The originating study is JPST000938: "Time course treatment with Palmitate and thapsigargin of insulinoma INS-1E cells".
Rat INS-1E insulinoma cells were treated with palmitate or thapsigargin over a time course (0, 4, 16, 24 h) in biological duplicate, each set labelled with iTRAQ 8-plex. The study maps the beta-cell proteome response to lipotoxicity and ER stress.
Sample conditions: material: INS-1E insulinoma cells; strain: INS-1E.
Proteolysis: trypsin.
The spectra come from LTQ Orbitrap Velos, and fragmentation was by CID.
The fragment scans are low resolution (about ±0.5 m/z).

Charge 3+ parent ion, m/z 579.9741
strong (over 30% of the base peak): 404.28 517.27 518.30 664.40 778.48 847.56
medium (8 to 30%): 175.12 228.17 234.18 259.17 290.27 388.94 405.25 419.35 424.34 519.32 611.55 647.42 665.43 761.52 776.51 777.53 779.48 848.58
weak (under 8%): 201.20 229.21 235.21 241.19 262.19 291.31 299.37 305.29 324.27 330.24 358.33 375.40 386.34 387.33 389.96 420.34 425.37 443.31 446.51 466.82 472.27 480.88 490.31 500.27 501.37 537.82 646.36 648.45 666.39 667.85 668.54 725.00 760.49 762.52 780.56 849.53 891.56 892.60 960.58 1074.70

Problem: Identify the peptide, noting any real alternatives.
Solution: (itraq8)-NVEEAINFINDR - near certain, 99%

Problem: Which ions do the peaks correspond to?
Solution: y1 175.12, y4(2+) 259.17, y2 290.27, y3-H2O 386.34, b4(2+) 388.94, y3 404.28, y3 isotope 405.25, b1 419.35, b1 isotope 420.34, b5(2+) 424.34, y7(2+) 446.51, b6(2+) 480.88, a2 490.31, b2-NH3 501.37, y4 517.27, b8(2+) 611.55, b3 647.42, b3 isotope 648.45, y5 664.40, y5 isotope 665.43, b10(2+) 725.00, y6-H2O 760.49, b4 776.51, b4 isotope 777.53, y6 778.48, y6 isotope 779.48, b5 847.56, b5 isotope 848.58, y7 891.56, y7 isotope 892.60, b6 960.58, b7 1074.70

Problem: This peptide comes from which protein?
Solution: Aldehyde dehydrogenase family 3 member A2 (Aldh3a2, P30839, Rattus norvegicus), residues 344 to 355.

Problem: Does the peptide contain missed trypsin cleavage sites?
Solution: Zero missed sites.

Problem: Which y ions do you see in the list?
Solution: y1, y2, y3, y4, y5, y6 and y7.